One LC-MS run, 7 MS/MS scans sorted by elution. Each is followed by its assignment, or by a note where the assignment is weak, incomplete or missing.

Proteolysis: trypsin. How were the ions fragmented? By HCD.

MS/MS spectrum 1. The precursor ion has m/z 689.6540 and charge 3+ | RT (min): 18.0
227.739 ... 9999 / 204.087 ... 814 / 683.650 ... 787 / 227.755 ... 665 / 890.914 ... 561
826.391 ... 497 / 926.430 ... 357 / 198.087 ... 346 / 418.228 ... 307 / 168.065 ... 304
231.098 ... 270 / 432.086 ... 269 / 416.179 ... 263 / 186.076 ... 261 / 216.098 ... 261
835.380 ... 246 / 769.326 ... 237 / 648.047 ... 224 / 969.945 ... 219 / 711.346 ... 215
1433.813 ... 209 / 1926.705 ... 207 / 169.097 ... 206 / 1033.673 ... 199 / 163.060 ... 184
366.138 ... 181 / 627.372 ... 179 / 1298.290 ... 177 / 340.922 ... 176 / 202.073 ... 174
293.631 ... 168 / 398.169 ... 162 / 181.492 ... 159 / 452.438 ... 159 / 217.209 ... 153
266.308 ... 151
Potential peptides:
- AGSAETESAAK[+57.0215]ATTDNSPSSK - long shot, 35%
Fragment ions: 418.23 (y_4), 835.38 (y_8), 711.35 (y_14^2), 826.39 (y_16^2), 890.91 (y_17^2), 926.43 (y_18^2), 969.95 (y_19^2), 216.10 (b_3), 416.18 (b_5), 198.09 (b_3-H2O), 398.17 (b_5-H2O), 683.65 (precursor-H2O^3)

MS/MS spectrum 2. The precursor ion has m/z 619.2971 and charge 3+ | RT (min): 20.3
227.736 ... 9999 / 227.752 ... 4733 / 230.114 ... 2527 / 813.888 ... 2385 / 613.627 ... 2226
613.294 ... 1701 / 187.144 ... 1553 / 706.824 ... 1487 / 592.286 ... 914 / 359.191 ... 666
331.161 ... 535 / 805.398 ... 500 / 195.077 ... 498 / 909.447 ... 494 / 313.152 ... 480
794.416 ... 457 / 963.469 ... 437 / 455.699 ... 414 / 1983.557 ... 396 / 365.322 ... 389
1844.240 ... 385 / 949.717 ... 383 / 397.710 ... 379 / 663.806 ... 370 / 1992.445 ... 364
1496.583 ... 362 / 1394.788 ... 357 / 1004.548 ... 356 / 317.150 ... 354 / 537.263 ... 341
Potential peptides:
- TQTISNSGSAN[+0.9840]GIHQPDK - very likely, 90%
Theoretical neutral mass: 1854.8708 Da | Share of listed intensity explained: 37%
Fragment ions: 359.19 (y_3), 794.42 (y_7), 397.71 (y_7^2), 909.45 (y_8), 706.82 (y_14^2), 813.89 (y_16^2), 230.11 (b_2), 331.16 (b_3), 313.15 (b_3-H2O), 613.29 (precursor-H2O^3), 613.63 (precursor-NH3^3)

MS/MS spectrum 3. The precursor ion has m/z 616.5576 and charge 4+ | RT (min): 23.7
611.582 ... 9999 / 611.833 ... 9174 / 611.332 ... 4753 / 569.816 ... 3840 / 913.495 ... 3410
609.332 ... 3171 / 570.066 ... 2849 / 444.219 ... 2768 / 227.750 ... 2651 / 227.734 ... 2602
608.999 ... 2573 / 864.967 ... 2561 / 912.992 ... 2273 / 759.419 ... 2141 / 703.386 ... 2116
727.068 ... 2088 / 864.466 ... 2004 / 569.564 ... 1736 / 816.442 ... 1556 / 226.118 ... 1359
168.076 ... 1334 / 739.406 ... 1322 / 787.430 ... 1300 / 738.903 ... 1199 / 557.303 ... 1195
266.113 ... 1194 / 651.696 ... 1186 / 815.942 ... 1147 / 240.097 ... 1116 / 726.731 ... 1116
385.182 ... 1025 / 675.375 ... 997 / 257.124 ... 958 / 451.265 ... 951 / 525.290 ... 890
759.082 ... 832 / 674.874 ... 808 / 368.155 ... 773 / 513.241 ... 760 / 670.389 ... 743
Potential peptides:
- QQQQQQQQQQQQQQILPGDR - very likely, 90%
Theoretical neutral mass: 2462.2011 Da | Share of listed intensity explained: 11%
Fragment ions: 444.22 (y_4), 557.30 (y_5), 670.39 (y_6), 257.12 (b_2), 385.18 (b_3), 513.24 (b_4), 240.10 (b_2-NH3), 368.16 (b_3-NH3)

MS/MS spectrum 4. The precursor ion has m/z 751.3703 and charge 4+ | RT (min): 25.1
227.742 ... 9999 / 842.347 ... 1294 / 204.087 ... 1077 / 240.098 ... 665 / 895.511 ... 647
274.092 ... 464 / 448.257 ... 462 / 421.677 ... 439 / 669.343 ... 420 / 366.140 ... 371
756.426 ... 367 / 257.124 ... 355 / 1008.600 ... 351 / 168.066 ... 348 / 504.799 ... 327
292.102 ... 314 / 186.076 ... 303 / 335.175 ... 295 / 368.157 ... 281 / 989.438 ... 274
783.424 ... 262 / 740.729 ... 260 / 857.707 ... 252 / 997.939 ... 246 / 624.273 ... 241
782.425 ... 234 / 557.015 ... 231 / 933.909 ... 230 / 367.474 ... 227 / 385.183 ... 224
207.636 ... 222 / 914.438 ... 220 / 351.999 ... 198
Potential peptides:
- RQQQQLLIQQQQQQQQQPQQN[+0.9840]HMS - likely, 70%
- RQQQQLLIQQQQQQQQQPQQ[+0.9840]NHMS - long shot, 10%
- RQQQQLLIQQQQQQQQQPQ[+0.9840]QNHMS - long shot, 10%
The site of the modification is ambiguous.
Fragment ions (best match): 842.35 (y_7), 421.68 (y_7^2), 933.91 (y_15^2), 997.94 (y_16^2), 669.34 (b_5), 335.18 (b_5^2), 782.43 (b_6), 895.51 (b_7), 448.26 (b_7^2), 1008.60 (b_8), 504.80 (b_8^2), 385.18 (QQQ internal)

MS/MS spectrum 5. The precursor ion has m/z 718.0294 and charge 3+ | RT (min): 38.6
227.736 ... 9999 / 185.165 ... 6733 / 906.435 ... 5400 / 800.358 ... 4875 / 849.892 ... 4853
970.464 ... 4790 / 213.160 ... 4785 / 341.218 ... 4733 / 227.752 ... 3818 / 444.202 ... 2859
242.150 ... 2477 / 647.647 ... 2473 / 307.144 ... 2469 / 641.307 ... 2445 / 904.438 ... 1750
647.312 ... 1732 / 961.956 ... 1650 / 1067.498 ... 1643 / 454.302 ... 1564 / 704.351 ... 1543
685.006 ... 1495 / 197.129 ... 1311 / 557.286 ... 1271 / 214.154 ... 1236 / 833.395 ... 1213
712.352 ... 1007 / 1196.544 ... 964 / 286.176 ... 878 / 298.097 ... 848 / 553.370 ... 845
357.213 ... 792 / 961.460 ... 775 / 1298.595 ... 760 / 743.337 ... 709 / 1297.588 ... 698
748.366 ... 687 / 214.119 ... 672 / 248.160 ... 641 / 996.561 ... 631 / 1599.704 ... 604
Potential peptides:
- VLQLVNSTTEYAEFLHC[+57.0215]K - near certain, 99%
Theoretical neutral mass: 2151.0670 Da | Share of listed intensity explained: 77%
Fragment ions: 307.14 (y_2), 444.20 (y_3), 557.29 (y_4), 704.35 (y_5), 833.40 (y_6), 904.44 (y_7), 1067.50 (y_8), 1196.54 (y_9), 1297.59 (y_10), 743.34 (y_12^2), 1599.70 (y_13), 800.36 (y_13^2), 849.89 (y_14^2), 906.44 (y_15^2), 970.46 (y_16^2), 647.31 (y_16^3), 685.01 (y_17^3), 213.16 (b_2), 341.22 (b_3), 454.30 (b_4), 553.37 (b_5), 961.46 (y_16-H2O^2), 961.96 (y_16-NH3^2), 185.17 (a_2), 712.35 (precursor-NH3^3), 214.12 (VN internal), 214.15 (LQ-CO internal), 242.15 (LQ internal), 298.10 (HC[+57.0215] internal), 647.65 (y_16^3 isotope), 1298.60 (y_10 isotope)

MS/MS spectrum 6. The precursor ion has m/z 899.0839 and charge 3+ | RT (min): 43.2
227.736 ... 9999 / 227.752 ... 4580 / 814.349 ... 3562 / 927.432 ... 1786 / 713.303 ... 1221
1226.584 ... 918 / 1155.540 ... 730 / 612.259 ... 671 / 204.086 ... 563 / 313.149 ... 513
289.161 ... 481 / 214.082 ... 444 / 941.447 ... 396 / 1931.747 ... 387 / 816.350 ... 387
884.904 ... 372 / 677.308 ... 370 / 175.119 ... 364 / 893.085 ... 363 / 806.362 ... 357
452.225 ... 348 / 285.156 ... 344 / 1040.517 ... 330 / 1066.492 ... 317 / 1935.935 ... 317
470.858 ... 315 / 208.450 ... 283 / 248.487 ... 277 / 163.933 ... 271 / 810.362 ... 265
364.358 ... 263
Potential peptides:
- SGSVSSATFLESC[+57.0215]GVADLITTC[+57.0215]YGGR - very likely, 90%
Theoretical neutral mass: 2694.2265 Da | Share of listed intensity explained: 40%
Fragment ions: 175.12 (y_1), 289.16 (y_3), 452.23 (y_4), 612.26 (y_5), 713.30 (y_6), 814.35 (y_7), 927.43 (y_8), 1040.52 (y_9), 1155.54 (y_10), 1226.58 (y_11), 677.31 (b_8), 1066.49 (b_11), 214.08 (b_3-H2O), 313.15 (b_4-H2O), 806.36 (b_9-H2O), 893.09 (precursor-H2O^3)

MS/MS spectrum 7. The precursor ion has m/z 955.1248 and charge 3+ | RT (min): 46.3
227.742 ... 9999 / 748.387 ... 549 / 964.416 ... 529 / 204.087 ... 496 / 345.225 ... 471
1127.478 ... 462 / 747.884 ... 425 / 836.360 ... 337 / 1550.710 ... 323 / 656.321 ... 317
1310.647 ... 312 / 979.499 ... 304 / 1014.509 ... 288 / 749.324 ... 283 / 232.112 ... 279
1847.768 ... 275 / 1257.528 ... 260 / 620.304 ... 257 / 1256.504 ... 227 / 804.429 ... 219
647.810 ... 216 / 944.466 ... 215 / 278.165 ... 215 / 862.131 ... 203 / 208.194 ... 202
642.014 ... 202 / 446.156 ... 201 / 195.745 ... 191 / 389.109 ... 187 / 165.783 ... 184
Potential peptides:
- ILGPGAGEMVNEAALALEYGASC[+57.0215]EDVAR - very likely, 90%
Theoretical neutral mass: 2862.3528 Da | Share of listed intensity explained: 13%
Fragment ions: 345.23 (y_3), 749.32 (y_6), 836.36 (y_7), 964.42 (y_9), 1127.48 (y_10), 1310.65 (b_14)